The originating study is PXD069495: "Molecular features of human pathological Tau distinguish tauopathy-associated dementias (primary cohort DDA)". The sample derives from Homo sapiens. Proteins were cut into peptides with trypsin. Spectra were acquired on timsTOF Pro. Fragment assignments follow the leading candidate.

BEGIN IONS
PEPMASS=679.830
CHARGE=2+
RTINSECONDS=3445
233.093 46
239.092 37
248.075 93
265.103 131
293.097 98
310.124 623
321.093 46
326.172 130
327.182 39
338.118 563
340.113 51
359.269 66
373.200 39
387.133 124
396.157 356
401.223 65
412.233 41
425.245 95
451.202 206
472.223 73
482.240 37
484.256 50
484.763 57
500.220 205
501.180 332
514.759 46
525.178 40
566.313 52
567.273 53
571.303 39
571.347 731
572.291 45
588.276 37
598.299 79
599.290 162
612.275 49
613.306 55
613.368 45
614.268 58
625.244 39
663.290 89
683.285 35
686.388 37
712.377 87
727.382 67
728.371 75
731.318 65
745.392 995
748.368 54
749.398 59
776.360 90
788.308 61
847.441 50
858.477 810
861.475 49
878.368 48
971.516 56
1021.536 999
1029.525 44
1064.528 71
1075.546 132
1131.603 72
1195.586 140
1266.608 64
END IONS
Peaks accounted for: 1021.536 = y8+, 745.392 = y6+, 858.477 = y7+, 571.347 = y5+, 310.124 = a2+, 338.118 = b2+, 501.180 = b3+, 451.202 = int(C[Propionamide]YI), 500.220 = int(IC[Propionamide]PD), 1195.586 = y9+, 326.172 = int(PDI), 387.133 = int(C[Propionamide]PD), 598.299 = y9++, 728.371 = y6-NH3+, 727.382 = y6-H2O+, 359.269 = y3+, 788.308 = b5+, 614.268 = b4+, 625.244 = int(C[Propionamide]YIC[Propionamide]), 373.200 = y6++
Peptide: YC[Propionamide]YIC[Propionamide]PDIVK
Conf.: 0.99
Chemical formula: C62H95N13O17S2; Share of listed intensity explained: 68%; Cleavages seen: 6 of 9; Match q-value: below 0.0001; Observed mass: 1357.645 Da; Order not shown by the fragments: P6-D7, I8-K10